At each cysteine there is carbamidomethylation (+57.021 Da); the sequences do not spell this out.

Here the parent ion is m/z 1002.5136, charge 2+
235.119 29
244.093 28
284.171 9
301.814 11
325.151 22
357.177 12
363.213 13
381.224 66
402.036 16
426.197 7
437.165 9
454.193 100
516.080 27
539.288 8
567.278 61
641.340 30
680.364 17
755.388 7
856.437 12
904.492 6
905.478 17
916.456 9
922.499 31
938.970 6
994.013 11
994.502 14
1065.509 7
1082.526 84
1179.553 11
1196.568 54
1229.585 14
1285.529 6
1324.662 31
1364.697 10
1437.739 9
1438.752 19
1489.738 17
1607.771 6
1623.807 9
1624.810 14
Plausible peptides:
1. (pyro)-QVNELLKNPETNPYPHK [99%]
Modifications: cyclisation to pyroglutamate on the N-terminus
Calculated monoisotopic mass: 2003.0112 Da
Precursor mass error: +0.7 ppm
Explained intensity: 80%
Cleavages seen: 11 of 16
Source protein: lysine--tRNA ligase (SMACR_01083, A0A8S8ZWU0)
Protein's organism: Sordaria macrospora
Observed mass: 2003.013 Da
Order taken from the database: Q1-N3, P9-E10, P13-Y14, H16-K17
Annotation:
internal PH: 235.119
internal NE: 244.093
y2: 284.171
b3: 325.151
internal NEL: 357.177
y3-H2O: 363.213
y3: 381.224
a4: 426.197
b4-NH3: 437.165
b4: 454.193
b5: 567.278
y5: 641.340
b6: 680.364
y6: 755.388
y7: 856.437
b8-H2O: 904.492
b8-NH3: 905.478
b8: 922.499
y9-NH3: 1065.509
y9: 1082.526
y10-NH3: 1179.553
y10: 1196.568
y11: 1324.662
y12: 1437.739
b14: 1623.807
b14+i: 1624.810

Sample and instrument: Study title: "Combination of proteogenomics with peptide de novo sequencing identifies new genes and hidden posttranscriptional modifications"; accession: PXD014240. Sample from Sordaria macrospora. Sample conditions: strain: R19027 (wild type); genotype: wild type; genome: PRJNA391581; material: mycelium; time: 7 days; medium: BMM liquid medium; method: trypsin digestion, pH 8. The digesting enzyme was trypsin.